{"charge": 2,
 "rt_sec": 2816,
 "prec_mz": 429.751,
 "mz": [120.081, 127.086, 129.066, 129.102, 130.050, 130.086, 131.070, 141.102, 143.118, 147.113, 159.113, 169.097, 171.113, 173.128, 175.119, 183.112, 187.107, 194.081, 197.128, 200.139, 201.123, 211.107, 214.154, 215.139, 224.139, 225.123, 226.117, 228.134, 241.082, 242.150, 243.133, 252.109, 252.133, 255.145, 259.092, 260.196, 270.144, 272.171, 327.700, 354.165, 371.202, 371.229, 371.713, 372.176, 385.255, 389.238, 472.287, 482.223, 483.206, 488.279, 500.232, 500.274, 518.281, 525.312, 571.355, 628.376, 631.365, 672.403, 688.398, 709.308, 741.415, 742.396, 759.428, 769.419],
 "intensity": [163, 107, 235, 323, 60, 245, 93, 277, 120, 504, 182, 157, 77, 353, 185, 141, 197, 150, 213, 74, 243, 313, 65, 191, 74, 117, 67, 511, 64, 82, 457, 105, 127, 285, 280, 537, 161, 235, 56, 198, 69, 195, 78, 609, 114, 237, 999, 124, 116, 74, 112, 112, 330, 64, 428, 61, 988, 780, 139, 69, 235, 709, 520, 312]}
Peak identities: 129.102 (y(1)-18), 130.086 (y(1)-17), 147.113 (y(1)), 200.139 (a(2)), 211.107 (b(2)-17), 228.134 (b(2)), 260.196 (y(2)), 354.165 (internal LEE-18), 371.229 (y(3)-18), 372.176 (internal LEE), 389.238 (y(3)), 500.232 (internal QLEE), 500.274 (y(4)-18), 518.281 (y(4)), 631.365 (y(5)), 741.415 (y(6)-18), 742.396 (y(6)-17), 759.428 (y(6))
Call: VQLEEIK
Probability: 0.99
Alternatives: nothing close
Mods: none | Formula: C38H67N9O13 | Explained intensity: 44% | Bonds covered: 6 of 6 | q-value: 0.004 | Precursor neutral mass: 857.487 Da

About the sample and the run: The sample analysed here came from Marchantia polymorpha. The protease here was trypsin. These are HCD spectra acquired on Orbitrap Exploris 480.